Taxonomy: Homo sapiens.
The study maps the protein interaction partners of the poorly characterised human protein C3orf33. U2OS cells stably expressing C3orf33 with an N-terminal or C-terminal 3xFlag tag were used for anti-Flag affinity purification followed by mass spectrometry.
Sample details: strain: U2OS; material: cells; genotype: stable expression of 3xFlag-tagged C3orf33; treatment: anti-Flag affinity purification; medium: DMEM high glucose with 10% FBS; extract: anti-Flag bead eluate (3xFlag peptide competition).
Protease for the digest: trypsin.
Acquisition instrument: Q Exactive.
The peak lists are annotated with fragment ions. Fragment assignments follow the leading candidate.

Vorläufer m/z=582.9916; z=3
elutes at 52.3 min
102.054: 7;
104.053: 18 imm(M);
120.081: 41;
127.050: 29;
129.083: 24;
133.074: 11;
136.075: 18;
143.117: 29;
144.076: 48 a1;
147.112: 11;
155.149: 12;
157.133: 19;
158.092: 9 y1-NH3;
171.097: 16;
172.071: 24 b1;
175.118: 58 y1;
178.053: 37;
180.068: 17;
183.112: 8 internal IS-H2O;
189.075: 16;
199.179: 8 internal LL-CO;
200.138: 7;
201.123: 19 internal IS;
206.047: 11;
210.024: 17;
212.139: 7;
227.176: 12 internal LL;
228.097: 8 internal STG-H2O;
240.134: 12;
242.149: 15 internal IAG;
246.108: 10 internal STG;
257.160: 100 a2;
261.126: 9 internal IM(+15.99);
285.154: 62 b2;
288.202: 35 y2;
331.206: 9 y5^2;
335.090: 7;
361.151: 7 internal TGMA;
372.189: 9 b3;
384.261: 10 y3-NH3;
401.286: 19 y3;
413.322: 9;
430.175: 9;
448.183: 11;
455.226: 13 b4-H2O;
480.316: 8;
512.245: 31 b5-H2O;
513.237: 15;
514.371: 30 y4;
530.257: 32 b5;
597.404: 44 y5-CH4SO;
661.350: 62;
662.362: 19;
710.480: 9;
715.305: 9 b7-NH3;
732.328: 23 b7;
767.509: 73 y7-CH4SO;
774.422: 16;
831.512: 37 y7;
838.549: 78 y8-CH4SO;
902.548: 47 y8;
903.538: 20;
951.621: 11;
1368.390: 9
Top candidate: (+57.02)-NISTGMAIAGIM(+15.99)LLLR (prob. 0.85)
PTMs: carbamidomethylation on the N-terminus and oxidation on M12 | Calculated monoisotopic mass: 1745.9532 Da | Error: -0.1 ppm | Intensity explained: 63% | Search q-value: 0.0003 | Source protein: Protein C3orf33 (C3orf33, Q6P1S2) | Position in protein: 39-54 | Organism: Homo sapiens | Neutral mass: 1745.953 Da | Order not shown by the fragments: T4-G5, M6-A7, G10-I11